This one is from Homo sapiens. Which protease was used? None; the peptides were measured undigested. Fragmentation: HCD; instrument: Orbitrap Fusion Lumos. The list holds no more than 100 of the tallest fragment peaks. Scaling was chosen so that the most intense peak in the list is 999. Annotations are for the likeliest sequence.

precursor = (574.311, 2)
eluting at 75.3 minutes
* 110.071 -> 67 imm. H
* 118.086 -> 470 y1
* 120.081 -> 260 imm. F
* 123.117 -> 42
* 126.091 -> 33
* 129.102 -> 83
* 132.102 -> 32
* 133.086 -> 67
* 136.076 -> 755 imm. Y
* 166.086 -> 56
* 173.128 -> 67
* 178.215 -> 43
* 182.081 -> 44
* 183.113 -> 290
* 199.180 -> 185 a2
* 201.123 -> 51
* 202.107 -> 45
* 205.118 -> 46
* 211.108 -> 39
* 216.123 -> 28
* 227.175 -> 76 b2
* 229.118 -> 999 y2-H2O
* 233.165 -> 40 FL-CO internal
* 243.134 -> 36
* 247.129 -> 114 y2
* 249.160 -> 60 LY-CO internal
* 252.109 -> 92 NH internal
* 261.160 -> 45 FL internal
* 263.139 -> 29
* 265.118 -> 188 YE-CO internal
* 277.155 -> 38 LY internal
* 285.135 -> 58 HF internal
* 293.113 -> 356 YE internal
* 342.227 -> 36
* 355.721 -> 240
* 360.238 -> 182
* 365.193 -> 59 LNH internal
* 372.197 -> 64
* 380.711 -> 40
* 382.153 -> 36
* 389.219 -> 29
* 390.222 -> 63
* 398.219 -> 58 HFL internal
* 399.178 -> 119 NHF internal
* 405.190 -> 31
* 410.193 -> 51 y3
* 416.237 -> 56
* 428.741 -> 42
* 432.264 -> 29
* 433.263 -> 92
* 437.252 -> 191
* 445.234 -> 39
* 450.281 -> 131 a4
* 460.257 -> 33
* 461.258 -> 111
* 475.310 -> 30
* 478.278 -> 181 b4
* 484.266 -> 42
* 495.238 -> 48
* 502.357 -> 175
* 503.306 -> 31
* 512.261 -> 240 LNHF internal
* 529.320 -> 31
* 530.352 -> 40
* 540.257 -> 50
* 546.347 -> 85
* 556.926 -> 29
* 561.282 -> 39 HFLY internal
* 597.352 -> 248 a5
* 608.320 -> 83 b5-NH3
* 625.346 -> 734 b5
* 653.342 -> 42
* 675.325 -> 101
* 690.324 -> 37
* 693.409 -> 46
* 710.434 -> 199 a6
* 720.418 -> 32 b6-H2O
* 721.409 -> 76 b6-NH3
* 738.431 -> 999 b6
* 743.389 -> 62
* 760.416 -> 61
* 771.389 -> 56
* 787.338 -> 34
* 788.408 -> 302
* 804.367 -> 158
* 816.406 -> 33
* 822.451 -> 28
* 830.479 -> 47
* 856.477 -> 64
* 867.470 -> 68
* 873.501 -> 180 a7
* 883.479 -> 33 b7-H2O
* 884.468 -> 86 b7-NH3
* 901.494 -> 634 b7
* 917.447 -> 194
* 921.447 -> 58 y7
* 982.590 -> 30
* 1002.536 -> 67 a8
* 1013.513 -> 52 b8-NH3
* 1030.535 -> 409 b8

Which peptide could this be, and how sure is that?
{"LLNHFLYEV": "very high, 99%"}

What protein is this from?
Afamin (AFM, P43652), residues 158 to 166.